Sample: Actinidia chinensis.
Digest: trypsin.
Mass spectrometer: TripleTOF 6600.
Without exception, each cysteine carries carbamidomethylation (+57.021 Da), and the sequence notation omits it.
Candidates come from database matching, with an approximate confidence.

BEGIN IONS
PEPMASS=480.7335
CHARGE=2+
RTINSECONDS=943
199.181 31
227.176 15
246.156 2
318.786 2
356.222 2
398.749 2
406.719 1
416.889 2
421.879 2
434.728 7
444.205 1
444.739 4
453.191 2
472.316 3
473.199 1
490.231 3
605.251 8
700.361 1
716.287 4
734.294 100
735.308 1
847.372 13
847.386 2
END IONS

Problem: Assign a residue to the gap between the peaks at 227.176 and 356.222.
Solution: The distance between the peaks is 129.046, which fits the residue mass of glutamate (E), 129.043.

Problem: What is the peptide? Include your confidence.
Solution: {"IIEDDEAR": 0.99}

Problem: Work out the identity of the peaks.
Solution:
199.181	a2
227.176	b2
246.156	y2
356.222	b3
473.199	y4-17
490.231	y4
605.251	y5
716.287	y6-18
734.294	y6
847.372	y7